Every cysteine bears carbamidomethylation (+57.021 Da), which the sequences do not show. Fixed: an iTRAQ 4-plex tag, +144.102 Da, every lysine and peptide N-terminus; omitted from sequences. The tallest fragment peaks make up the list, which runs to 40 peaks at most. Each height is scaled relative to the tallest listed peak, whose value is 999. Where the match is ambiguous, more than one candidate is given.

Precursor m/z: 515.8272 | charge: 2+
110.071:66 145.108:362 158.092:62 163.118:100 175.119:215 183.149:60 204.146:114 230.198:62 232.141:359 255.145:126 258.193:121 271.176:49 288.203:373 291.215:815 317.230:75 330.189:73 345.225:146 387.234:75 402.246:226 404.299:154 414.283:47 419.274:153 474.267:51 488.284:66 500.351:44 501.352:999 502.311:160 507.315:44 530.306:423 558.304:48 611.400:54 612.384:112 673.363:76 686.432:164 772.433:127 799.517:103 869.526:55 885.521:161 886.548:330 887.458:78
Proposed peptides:
1) SLGQPIK (confidence 0.99)
Theoretical neutral mass: 1029.6426 Da | Precursor error: -2.7 ppm | Share of listed intensity explained: 62% | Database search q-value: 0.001 | Protein match: Heat shock 70 kDa protein 4 (Hspa4, Q61316) | Measured neutral mass: 1029.640 Da
Ions assigned: 501.35 y3, 291.22 y1, 530.31 b4, 145.11 tag ion, 232.14 b1, 402.25 b3, 686.43 y5, 502.31 a4, 404.30 y2, 345.23 b2, 204.15 a1, 612.38 y4-NH3, 799.52 y6, 317.23 a2, 611.40 y4-H2O, 507.32 parent-NH3++

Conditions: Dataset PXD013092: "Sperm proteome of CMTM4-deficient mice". The sample analysed here came from Mus musculus. The sample: material: sperm; itraq mix: Cmtm4 knockout and wild type. Proteins were digested with trypsin. The instrument used was Q Exactive.